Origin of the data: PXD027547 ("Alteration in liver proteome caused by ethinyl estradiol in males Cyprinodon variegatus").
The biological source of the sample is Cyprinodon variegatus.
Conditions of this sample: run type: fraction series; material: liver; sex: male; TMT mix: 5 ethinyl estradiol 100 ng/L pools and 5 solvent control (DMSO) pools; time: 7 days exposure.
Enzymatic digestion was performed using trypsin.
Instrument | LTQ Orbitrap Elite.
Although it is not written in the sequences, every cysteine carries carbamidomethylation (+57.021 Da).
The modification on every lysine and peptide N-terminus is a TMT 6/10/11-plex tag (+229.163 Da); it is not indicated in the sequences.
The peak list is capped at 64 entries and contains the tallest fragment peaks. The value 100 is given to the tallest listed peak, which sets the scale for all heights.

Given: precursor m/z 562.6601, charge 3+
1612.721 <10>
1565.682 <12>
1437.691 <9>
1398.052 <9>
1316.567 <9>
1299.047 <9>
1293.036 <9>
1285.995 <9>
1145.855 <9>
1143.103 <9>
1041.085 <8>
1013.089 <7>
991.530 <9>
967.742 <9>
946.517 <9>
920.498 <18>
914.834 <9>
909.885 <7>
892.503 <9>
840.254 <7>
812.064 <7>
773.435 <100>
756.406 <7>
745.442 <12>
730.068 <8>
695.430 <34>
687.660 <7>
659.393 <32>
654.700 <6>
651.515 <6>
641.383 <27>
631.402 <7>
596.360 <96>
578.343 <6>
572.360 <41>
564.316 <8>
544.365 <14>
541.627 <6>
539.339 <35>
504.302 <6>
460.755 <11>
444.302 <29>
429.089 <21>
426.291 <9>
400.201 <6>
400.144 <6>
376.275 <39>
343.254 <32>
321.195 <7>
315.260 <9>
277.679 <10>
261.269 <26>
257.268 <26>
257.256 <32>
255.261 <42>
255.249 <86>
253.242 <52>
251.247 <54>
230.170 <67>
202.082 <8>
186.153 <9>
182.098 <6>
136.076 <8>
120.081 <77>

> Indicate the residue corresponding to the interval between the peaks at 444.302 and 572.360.
The spacing of 128.058 matches glutamine (Q), whose residue mass is 128.059.

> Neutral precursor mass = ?
(m/z − 1.00728) × 3 = 1684.958 Da.

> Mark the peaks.
y1 +K = 376.275 | y2 +Y = 539.339 | y3 +G = 596.360 | y4 +V = 695.430 | b1 +I = 343.254 | b2 +T = 444.302 | b3 +Q = 572.360 | b4 +S = 659.393 | b5 +N = 773.435 | b6 +F = 920.498 | b2-H2O = 426.291 | b4-H2O = 641.383 | b5-NH3 = 756.406 | a1 = 315.260 | a3 = 544.365 | a4 = 631.402 | a5 = 745.442 | a6 = 892.503 | internal SN = 202.082 | imm(F) = 120.081 | imm(Y) = 136.076 | intact tag = 230.170

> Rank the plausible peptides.
ITQSNFAVGYK
Chance of being right: 0.99
Other possibilities: none found